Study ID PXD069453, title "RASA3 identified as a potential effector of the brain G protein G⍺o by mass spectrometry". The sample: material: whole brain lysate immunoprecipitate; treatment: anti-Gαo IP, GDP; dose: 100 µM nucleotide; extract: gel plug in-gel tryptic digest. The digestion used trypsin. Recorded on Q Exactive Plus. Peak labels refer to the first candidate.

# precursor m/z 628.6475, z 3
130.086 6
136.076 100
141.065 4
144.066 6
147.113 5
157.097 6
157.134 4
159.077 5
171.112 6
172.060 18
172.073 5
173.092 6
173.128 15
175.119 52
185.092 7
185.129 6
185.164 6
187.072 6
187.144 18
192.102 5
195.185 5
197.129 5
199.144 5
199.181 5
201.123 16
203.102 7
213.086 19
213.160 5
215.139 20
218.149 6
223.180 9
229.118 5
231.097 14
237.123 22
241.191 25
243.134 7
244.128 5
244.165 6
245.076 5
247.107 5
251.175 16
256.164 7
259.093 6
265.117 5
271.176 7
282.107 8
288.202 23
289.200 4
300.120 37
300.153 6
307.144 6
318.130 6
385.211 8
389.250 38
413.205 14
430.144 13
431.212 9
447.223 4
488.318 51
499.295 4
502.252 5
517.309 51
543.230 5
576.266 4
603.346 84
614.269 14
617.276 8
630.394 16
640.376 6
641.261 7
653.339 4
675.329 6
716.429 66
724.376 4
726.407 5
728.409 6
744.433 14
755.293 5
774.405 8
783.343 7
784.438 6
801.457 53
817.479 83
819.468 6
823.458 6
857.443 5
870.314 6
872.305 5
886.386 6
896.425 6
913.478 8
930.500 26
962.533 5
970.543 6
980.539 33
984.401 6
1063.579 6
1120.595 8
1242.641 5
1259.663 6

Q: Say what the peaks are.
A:
m/z 136.08: Y immonium
m/z 141.07: GT-H2O internal
m/z 144.07: b1
m/z 157.13: IA-CO internal
m/z 159.08: GT internal
m/z 173.13: SI-CO internal
m/z 175.12: y1
m/z 185.13: IA internal
m/z 187.07: AD internal
m/z 187.14: TL-CO internal
m/z 197.13: TL-H2O internal
m/z 201.12: SI internal
m/z 203.10: a2
m/z 213.09: b2-H2O
m/z 215.14: TL internal
m/z 229.12: LD internal
m/z 231.10: b2
m/z 237.12: TY-CO internal
m/z 245.08: DE internal
m/z 247.11: TY-H2O internal
m/z 265.12: TY internal
m/z 271.18: y2-NH3
m/z 288.20: y2
m/z 300.12: b3-H2O
m/z 300.15: IAD internal
m/z 318.13: b3
m/z 413.21: b4-H2O
m/z 431.21: b4
m/z 488.32: y4
m/z 502.25: b5
m/z 603.35: y5
m/z 617.28: b6
m/z 716.43: y6
m/z 817.48: y7
m/z 886.39: b9-H2O
m/z 962.53: y8-H2O
m/z 980.54: y8
m/z 1063.58: y9-H2O
m/z 1120.60: y10-H2O

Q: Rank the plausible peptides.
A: (+42.01)-TSSIADEGTYTLDSILR (confidence 0.85); else something else (confidence 0.15)

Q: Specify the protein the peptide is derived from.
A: Unconventional myosin-Va (Myo5a, Q99104), residues 1648 to 1664.

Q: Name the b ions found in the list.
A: b1, b2, b3, b4, b5 and b6.

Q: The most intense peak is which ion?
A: The ion Y immonium gives the peak at m/z 136.076; it corresponds to the immonium ion of tyrosine.

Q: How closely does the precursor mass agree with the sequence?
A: Calculated m/z: 628.6459; error: +2.5 ppm.